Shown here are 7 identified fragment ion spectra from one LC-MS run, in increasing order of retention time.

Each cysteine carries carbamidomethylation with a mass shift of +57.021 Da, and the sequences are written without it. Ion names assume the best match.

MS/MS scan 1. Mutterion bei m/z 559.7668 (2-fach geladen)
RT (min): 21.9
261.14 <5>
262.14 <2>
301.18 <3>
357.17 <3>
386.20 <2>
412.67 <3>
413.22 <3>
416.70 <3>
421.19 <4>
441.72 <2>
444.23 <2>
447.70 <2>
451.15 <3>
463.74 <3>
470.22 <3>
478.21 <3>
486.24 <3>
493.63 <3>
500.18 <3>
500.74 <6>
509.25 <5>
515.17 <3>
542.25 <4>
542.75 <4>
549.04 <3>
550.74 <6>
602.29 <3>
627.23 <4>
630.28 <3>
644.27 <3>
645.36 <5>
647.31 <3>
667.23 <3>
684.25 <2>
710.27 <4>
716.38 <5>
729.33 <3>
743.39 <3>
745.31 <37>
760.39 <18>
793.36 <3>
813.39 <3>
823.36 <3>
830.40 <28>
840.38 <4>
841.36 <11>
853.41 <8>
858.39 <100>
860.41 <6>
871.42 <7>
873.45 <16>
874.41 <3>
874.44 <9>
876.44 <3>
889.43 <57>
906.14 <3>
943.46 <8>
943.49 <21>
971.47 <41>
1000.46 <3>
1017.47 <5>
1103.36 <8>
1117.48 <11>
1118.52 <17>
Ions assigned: 858.39 -> b7 | 889.43 -> y7 | 971.47 -> b8 | 745.31 -> b6 | 830.40 -> a7 | 943.49 -> a8 | 760.39 -> y6 | 1118.52 -> precursor | 841.36 -> b7-NH3 | 871.42 -> y7-H2O | 500.74 -> y8-NH3^2 | 509.25 -> y8^2 | 645.36 -> y5 | 261.14 -> y2 | 1017.47 -> y8 | 421.19 -> b7-NH3^2 | 840.38 -> b7-H2O | 1000.46 -> y8-NH3 | 486.24 -> b8^2 | 630.28 -> b5 | 602.29 -> a5
Candidate: TQEDRDLIE [secure]

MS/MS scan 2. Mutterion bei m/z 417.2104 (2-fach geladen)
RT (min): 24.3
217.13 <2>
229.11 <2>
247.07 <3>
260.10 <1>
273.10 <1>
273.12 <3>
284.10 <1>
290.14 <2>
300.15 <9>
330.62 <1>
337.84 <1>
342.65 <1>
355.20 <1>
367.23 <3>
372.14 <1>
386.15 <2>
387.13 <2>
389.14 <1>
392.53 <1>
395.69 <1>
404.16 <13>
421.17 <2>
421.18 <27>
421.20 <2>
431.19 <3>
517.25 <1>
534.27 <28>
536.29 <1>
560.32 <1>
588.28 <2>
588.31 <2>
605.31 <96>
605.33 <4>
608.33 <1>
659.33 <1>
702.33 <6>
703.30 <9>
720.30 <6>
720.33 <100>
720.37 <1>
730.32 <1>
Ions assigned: 720.33 -> y6 | 605.31 -> y5 | 534.27 -> y4 | 421.18 -> y3 | 404.16 -> y3-NH3 | 703.30 -> y6-NH3 | 300.15 -> b3 | 702.33 -> y6-H2O | 273.12 -> y2-NH3 | 290.14 -> y2 | 588.28 -> y5-NH3 | 229.11 -> b2
Candidate: LDALMDR [secure]

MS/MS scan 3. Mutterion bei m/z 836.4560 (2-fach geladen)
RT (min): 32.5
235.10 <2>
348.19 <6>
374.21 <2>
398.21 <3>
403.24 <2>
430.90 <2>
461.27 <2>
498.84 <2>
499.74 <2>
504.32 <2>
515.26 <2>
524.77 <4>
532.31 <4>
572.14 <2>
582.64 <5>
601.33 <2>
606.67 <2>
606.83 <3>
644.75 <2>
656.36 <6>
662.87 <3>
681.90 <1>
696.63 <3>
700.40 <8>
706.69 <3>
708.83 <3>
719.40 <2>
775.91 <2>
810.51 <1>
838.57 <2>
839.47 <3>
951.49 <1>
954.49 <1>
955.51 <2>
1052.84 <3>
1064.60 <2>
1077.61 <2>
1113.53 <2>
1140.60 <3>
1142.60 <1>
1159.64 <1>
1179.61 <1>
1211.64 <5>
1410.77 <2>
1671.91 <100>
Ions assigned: 1671.91 -> precursor | 700.40 -> b7-H2O | 656.36 -> b13^2 | 348.19 -> b3 | 1211.64 -> y12 | 532.31 -> b5 | 1140.60 -> y11 | 839.47 -> y8 | 662.87 -> y13^2 | 235.10 -> b2 | 461.27 -> b4 | 504.32 -> a5 | 1410.77 -> b14 | 719.40 -> y14^2 | 601.33 -> b6-H2O | 954.49 -> y9
Candidate: SFIIASVDRPAPGVDK [secure]

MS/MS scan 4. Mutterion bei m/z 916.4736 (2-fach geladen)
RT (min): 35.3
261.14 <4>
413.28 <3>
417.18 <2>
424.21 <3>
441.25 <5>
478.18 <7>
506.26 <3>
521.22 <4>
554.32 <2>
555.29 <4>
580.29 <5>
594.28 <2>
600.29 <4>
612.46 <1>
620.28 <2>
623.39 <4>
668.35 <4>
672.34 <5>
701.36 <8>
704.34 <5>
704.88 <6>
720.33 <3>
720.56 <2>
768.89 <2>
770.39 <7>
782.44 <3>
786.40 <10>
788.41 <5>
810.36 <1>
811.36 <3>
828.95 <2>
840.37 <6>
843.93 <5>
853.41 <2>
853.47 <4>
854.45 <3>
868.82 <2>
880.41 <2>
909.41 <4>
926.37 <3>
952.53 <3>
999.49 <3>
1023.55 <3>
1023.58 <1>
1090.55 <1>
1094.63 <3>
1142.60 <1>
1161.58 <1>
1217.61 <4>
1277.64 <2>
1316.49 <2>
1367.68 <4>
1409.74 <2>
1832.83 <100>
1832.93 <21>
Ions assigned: 786.40 -> b18^2 | 704.88 -> b17^2 | 261.14 -> y2 | 555.29 -> b7 | 853.47 -> b11 | 782.44 -> b10 | 720.33 -> y6-H2O | 1094.63 -> b14 | 424.21 -> y3 | 952.53 -> b12 | 880.41 -> y8 | 1277.64 -> y13 | 1023.58 -> b13
Candidate: RAGAAGALGGAVAAGQEYIE [probable]

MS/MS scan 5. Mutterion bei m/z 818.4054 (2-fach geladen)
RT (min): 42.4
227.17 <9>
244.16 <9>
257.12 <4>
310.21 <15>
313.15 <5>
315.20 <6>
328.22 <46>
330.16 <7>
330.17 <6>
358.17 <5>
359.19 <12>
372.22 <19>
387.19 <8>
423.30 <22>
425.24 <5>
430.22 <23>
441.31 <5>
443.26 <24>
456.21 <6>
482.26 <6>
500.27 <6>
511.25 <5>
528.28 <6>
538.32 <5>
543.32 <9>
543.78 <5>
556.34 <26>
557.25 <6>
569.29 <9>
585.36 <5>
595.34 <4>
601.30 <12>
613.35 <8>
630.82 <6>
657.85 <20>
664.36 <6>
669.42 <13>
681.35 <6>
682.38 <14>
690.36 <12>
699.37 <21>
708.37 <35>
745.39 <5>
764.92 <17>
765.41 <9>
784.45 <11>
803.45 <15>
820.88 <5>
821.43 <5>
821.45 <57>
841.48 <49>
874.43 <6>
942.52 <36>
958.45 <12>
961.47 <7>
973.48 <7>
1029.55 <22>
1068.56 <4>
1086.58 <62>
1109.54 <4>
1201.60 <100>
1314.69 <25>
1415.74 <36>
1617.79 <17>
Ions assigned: 430.22 -> y4 | 359.19 -> y3 | 543.32 -> y5 | 961.47 -> y9 | 874.43 -> y8 | 630.82 -> y12-H2O^2 | 528.28 -> b6 | 681.35 -> y13-H2O^2 | 511.25 -> b6-NH3 | 745.39 -> y7 | 358.17 -> b4 | 257.12 -> b3
Candidate: GQATGLFSQ(deam)AMIAPDK [probable]

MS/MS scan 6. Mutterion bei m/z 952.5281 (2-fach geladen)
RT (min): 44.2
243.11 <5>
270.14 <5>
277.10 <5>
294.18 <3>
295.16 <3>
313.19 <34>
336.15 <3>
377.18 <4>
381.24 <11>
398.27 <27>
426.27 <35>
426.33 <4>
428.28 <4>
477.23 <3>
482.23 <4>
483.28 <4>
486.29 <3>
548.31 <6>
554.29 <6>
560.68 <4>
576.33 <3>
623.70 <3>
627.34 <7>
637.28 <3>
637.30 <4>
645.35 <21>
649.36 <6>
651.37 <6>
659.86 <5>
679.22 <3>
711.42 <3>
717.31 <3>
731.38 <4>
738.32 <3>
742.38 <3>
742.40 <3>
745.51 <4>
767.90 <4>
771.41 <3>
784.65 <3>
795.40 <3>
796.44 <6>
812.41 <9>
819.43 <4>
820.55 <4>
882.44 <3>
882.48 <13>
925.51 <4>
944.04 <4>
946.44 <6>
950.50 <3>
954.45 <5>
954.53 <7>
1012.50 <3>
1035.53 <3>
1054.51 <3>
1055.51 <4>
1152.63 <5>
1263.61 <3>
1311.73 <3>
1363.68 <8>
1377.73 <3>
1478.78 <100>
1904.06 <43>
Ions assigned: 1478.78 -> y15 | 1904.06 -> precursor | 426.27 -> b5 | 313.19 -> b4 | 812.41 -> y8 | 627.34 -> y12^2 | 796.44 -> y16^2 | 651.37 -> b8 | 649.36 -> y7 | 548.31 -> y6 | 1152.63 -> y11 | 925.51 -> y9 | 731.38 -> y15-NH3^2 | 795.40 -> y8-NH3
Candidate: AALGIPAGTNIIYTSSVAGK [probable]

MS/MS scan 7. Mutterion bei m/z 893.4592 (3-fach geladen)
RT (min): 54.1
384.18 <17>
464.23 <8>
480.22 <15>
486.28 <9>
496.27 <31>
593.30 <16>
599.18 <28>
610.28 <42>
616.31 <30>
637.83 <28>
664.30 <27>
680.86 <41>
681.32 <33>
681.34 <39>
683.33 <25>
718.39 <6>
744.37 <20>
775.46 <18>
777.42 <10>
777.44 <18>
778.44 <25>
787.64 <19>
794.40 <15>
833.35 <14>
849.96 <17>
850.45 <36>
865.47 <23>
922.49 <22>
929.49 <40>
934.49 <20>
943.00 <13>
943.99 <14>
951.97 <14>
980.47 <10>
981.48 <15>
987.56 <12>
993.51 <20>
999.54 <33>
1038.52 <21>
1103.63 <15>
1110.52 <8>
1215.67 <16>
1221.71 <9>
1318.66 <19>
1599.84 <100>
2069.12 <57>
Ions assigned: 1599.84 -> b16 | 2069.12 -> b21 | 610.28 -> y5 | 680.86 -> y13^2 | 681.32 -> y6 | 999.54 -> b20^2 | 496.27 -> internal PALVD | 616.31 -> b12^2 | 1318.66 -> b13 | 849.96 -> b17^2 | 593.30 -> b6 | 480.22 -> b5 | 794.40 -> y7 | 943.00 -> b19^2 | 987.56 -> b10 | 777.42 -> b8 | 980.47 -> y9
Candidate: DHGAVIIAPLDESPALVDAIAPEHVE [probable]

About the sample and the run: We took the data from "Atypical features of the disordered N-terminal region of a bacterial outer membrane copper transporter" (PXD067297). The sample is from Caulobacter vibrioides NA1000. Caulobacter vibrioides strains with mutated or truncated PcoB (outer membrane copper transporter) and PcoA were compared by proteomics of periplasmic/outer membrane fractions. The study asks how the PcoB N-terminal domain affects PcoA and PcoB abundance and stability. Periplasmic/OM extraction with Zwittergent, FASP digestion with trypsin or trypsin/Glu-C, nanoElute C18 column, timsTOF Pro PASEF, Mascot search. Sample conditions: strain: NA1000; medium: PYE. Proteins were digested with trypsin. Acquired on timsTOF Pro.